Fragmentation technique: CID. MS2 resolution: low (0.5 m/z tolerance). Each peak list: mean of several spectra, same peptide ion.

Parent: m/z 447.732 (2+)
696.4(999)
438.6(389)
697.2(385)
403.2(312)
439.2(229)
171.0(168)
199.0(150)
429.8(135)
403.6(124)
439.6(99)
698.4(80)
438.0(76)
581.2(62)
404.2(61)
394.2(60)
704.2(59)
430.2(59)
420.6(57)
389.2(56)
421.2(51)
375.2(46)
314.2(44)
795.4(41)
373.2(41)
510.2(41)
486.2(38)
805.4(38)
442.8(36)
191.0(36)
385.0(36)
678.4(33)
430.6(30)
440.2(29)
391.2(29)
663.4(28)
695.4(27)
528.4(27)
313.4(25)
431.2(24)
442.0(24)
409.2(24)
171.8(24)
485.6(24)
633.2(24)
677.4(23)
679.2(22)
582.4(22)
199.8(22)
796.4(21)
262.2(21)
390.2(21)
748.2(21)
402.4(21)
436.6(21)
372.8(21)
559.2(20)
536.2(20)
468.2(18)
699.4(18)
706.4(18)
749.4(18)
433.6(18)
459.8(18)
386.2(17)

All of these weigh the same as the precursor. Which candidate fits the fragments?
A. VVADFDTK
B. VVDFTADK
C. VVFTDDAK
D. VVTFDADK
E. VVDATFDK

E
Ion types: b and y; matched: 7 for A, 8 for B, 5 for C, 6 for D and 12 for E.

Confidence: near certain
Peak identities: a2 (171.0), b2 (199.0), y2 (262.2), b3 (314.2), y3-H2O (391.2), y3 (409.2), precursor-H2O²⁺ (438.6), b5-H2O (468.2), b5 (486.2), y4 (510.2), y5 (581.2), b6 (633.2), y6 (696.4), b7 (748.2), y7 (795.4), y7 isotope (796.4)